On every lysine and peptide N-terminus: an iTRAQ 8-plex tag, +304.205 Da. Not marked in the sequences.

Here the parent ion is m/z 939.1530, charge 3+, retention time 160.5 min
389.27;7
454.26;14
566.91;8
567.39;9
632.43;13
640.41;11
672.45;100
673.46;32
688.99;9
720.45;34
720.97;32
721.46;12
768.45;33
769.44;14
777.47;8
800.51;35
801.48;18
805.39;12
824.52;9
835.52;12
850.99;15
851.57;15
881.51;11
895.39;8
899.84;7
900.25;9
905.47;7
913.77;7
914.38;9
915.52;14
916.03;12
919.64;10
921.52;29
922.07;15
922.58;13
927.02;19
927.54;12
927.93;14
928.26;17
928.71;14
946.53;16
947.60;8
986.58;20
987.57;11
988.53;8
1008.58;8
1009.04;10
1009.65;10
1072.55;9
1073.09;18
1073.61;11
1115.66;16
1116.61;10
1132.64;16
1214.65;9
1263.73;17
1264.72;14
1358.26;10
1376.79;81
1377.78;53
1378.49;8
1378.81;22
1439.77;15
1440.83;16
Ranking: {"LGDQDLWMLPQVEWQPGETLR": "secure, 99%"}
Modified residues: only the fixed ones
Formula: C120[13C]7H195N32[15N]O37S
Precursor mass error: +1.9 ppm
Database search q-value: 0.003
Measured neutral mass: 2814.437 Da
Residues whose order the peaks leave open: L1-L6, P10-Q11, P16-E18, T19-R21
Fragment ions: 389.27 -> y_3+, 566.91 -> b_7++, 672.45 -> y_6+, 673.46 -> y_6+ 13C, 720.45 -> y_12++, 800.51 -> y_7+, 850.99 -> b_12++, 915.52 -> b_13++, 946.53 -> b_6+, 947.60 -> b_6+ 13C, 986.58 -> y_8+, 987.57 -> y_8+ 13C, 1008.58 -> b_14++, 1072.55 -> b_15++, 1115.66 -> y_9+, 1116.61 -> y_9+ 13C, 1132.64 -> b_7+, 1214.65 -> y_10+, 1263.73 -> b_8+, 1376.79 -> b_9+, 1377.78 -> b_9+ 13C, 1439.77 -> y_12+, 1440.83 -> y_12+ 13C

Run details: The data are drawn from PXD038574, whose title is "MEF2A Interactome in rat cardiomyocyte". Organism of origin: Rattus norvegicus. Recorded for this sample: strain: Sprague Dawley; material: primary neonatal cardiomyocytes; treatment: anti-Flag immunoprecipitation; medium: DMEM/F12 with 10% fetal bovine serum; mixed conditions: 3 Flag-MEF2A transfected and 3 non-transfected control IPs. Protease used: trypsin. Instrument: Orbitrap Fusion, CID. Fragments were measured at unit resolution, so match them within 0.5 m/z.